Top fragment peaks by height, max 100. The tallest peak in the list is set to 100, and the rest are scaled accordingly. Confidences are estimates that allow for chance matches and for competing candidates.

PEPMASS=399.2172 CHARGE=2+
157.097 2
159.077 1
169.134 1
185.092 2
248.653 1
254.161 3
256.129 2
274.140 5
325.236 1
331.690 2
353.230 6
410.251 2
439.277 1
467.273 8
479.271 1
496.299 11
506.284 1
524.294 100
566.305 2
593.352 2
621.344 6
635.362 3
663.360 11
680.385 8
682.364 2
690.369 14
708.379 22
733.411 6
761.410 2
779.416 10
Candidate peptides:
#1 RPVGGGPSA, probability 99%
Modified residues: none; Calculated monoisotopic mass: 796.4192 Da; Precursor error: +0.9 ppm; Explained intensity: 83%; Backbone bonds with an ion: 7 of 8; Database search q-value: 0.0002; Protein match: Fas-activated serine/threonine kinase (FASTK, Q14296); Species: Homo sapiens; Observed mass: 796.420 Da
Fragment annotation:
m/z 274.140: y3
m/z 254.161: b2
m/z 353.230: b3
m/z 410.251: b4
m/z 467.273: b5
m/z 524.294: b6
m/z 621.344: b7
m/z 708.379: b8
m/z 159.077: y2-H2O
m/z 256.129: y3-H2O
m/z 506.284: b6-H2O
m/z 690.369: b8-H2O
m/z 325.236: a3
m/z 439.277: a5
m/z 496.299: a6
m/z 593.352: a7
m/z 680.385: a8
m/z 157.097: int. VG
m/z 185.092: int. PS

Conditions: Source organism: Homo sapiens. Sample details: material: primary tumor tissue (large intestine); clinical group: mucinous adenocarcinoma; extract: HLA class I peptides (W6/32 immunoprecipitation). There was no protease digestion in this experiment. For these measurements the instrument was Orbitrap Ascend.